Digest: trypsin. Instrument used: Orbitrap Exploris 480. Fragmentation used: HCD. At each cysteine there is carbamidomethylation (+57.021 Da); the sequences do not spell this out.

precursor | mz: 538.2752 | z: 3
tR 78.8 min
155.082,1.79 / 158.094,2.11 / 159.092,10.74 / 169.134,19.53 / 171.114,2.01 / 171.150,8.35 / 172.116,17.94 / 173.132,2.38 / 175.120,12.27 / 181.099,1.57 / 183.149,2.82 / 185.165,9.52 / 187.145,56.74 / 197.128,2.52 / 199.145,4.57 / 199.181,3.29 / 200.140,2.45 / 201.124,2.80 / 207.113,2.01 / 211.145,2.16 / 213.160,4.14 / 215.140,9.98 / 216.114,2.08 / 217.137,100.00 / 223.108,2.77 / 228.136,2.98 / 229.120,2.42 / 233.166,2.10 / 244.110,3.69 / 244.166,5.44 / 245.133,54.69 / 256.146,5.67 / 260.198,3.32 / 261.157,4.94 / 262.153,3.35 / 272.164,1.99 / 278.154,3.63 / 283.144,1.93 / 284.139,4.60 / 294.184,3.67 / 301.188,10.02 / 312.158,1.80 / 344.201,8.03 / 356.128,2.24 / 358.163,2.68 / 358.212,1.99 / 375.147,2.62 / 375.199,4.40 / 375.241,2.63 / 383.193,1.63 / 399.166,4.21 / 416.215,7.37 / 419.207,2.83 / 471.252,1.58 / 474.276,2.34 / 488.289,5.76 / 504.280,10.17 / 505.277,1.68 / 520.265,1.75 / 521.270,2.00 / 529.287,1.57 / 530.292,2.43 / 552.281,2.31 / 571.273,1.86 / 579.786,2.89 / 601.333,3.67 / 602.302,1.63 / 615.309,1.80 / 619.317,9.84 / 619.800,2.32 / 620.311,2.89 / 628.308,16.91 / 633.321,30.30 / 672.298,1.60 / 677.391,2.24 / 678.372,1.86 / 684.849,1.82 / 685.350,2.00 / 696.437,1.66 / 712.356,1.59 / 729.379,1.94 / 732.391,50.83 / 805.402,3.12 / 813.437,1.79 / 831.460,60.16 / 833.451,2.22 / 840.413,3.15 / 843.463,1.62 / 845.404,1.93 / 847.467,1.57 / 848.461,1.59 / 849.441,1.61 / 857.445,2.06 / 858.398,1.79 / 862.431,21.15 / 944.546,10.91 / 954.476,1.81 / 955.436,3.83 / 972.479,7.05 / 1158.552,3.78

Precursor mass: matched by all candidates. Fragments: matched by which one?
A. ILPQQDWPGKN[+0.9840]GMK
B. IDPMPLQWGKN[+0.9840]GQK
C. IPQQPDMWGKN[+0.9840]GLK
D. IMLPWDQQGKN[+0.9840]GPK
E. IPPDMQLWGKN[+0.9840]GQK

IMLPWDQQGKN[+0.9840]GPK, choice D.

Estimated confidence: high, 99%
Annotated peaks: 217.137 (a2); 245.133 (b2); 628.308 (y11(2+)); 159.092 (W immonium); 301.188 (y3); 416.215 (y4); 972.479 (y9); 244.166 (y2); 399.166 (int PWD); 955.436 (y9-NH3); 1158.552 (y10); 601.333 (y6); 840.413 (y8-NH3); 579.786 (y10(2+)); 419.207 (y11(3+)); 619.800 (y11-NH3(2+)); 857.445 (y8); 685.350 (y12(2+) iso1); 358.212 (b3); 729.379 (y7); 571.273 (y10-NH3(2+)); 684.849 (y12(2+)); 954.476 (y9-H2O); 712.356 (y7-NH3)